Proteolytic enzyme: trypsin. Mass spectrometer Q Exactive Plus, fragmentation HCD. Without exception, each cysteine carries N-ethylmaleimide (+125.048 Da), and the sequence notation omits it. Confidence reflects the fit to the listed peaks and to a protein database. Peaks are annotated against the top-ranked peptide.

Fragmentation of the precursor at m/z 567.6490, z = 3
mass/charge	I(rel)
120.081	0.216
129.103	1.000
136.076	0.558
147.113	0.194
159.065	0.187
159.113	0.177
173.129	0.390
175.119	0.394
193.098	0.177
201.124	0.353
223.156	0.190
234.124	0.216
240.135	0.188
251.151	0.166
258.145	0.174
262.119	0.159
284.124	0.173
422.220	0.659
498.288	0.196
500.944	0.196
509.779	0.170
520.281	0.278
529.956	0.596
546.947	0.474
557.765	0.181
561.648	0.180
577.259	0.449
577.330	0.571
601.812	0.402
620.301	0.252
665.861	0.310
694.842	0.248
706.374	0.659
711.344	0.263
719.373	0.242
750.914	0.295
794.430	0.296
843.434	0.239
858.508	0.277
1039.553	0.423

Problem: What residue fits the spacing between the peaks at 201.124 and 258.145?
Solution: The gap is 57.021, which matches glycine (G), residue mass 57.021.

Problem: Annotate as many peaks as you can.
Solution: y1 +R at 175.12, y5 at 577.33, y6 +E at 706.37, y7 +H at 843.43, y7++ at 422.22, y9 +PV at 1039.55, y9++ at 520.28, y10++ +Y at 601.81, y11++ +K at 665.86, y13++ +GL at 750.91, y13+++ at 500.94, y14++ +S at 794.43, y14+++ at 529.96, b2 +LS at 201.12, b3 +G at 258.15, b8 at 858.51, b9++ +H at 498.29, b3-H2O at 240.14, a2 at 173.13, precursor-H2O+++ at 561.65, imm Y at 136.08

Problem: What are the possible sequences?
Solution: LSGLKYPVHETTVTR, 0.99